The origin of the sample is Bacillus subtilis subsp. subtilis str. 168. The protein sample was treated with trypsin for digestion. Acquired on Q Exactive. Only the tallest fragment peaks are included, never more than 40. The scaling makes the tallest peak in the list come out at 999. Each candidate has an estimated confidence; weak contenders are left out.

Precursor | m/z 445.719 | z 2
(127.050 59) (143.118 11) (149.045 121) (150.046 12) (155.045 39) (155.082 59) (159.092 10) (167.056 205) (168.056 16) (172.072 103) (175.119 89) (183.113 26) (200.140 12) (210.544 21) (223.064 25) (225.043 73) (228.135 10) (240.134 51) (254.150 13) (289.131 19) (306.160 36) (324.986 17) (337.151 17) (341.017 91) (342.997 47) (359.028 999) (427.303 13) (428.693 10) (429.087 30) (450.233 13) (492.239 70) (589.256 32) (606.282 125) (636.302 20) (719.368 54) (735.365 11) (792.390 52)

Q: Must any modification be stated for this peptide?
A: Negative.

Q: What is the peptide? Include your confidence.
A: GNINWMR
Posterior probability: 99%

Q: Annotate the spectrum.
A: 155.045 is b2-NH3, 159.092 is imm(W), 172.072 is b2, 175.119 is y1, 289.131 is y2-NH3, 306.160 is y2, 492.239 is y3, 589.256 is y4-NH3, 606.282 is y4, 719.368 is y5